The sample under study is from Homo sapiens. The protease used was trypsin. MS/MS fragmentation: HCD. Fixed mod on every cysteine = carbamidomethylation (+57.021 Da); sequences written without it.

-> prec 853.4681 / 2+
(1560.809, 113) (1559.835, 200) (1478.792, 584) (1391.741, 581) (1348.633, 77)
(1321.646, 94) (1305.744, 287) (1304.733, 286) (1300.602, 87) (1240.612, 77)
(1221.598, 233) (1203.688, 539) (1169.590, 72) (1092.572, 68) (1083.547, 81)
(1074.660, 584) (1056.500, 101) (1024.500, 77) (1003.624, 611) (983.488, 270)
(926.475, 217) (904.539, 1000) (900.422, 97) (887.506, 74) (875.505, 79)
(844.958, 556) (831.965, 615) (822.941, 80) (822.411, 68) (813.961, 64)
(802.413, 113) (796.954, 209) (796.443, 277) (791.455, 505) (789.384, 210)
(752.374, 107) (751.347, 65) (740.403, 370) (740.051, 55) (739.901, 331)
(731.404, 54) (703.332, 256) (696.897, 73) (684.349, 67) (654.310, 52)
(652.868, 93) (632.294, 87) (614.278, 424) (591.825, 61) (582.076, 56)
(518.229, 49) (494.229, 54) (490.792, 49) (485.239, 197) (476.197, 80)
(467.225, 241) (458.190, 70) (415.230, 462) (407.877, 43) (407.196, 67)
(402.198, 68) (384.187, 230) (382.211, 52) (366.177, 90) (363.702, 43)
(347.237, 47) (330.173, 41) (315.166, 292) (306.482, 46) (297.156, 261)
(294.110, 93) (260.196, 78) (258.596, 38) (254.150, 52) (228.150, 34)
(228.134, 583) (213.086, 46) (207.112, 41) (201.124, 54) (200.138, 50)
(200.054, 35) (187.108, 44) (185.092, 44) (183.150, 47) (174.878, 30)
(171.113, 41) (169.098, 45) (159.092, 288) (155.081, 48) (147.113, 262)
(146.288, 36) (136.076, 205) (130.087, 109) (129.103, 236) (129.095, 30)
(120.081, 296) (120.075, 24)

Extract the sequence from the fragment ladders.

With a charge of 2+, the precursor at m/z 853.4681 amounts to 1704.922 Da as a neutral molecule.

From the C-terminus, the y series, with water plus one proton (19.018) as its origin:
y1 147.113: +128.095 = K
y2 260.196: +113.083 = L/I
y 791.455: +531.259 = a gap, left open
y 904.539: +113.084 = L/I
y 1003.624: +99.085 = V
y 1074.660: +71.036 = A
y 1203.688: +129.028 = E
y 1304.733: +101.045 = T
y 1478.792: +174.059 = perhaps S + S
MH+ - last y ion: 227.14 = perhaps A + R, or L/I + N, or Q + V (order unknown)

b series, N-terminal residue first, counted from a proton (1.007):
b2 228.134: +227.127 = perhaps A + R, or L/I + N, or Q + V (order unknown)
b3 315.166: +87.032 = S
b4 402.198: +87.032 = S
b6 632.294: +230.096 = perhaps E + T, or M + V (order unknown)
b7 703.332: +71.038 = A
b 1559.835: +856.503 = a gap, left open
Step from the final b ion to the whole peptide (MH+ - H2O): 128.08 = K

Putting the steps together: [gap 227.127]SSTEAVL[gap 531.259]LK. This is not a full sequence. I and L are not distinguished.

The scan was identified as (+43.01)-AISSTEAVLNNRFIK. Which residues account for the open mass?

(+43.01)-AI accounts for the 227.127 gap (calc. 227.127).
NNRF accounts for the 531.259 gap (calc. 531.255).
Calculated mass 1704.916 Da; observed 1704.922 Da.

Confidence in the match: 99%
Fragment annotation: y1 147.113; y2 260.196; y6 791.455; y7 904.539; y8 1003.624; y9 1074.660; y10 1203.688; y11 1304.733; y11++ 652.868; y12 1391.741; y13 1478.792; y13++ 739.901; y14++ 796.443; b2 228.134; b3 315.166; b4 402.198; b6 632.294; b7 703.332; b14 1559.835; y1-H2O 129.103; y1-NH3 130.087; y7-NH3 887.506; b3-H2O 297.156; b4-H2O 384.187; b5-H2O 485.239; b6-H2O 614.278; a2 200.138; precursor-NH3++ 844.958; internal-AV 171.113; internal-IS 201.124; Imm-F 120.081; y13++ 13C 740.403; y11 13C 1305.744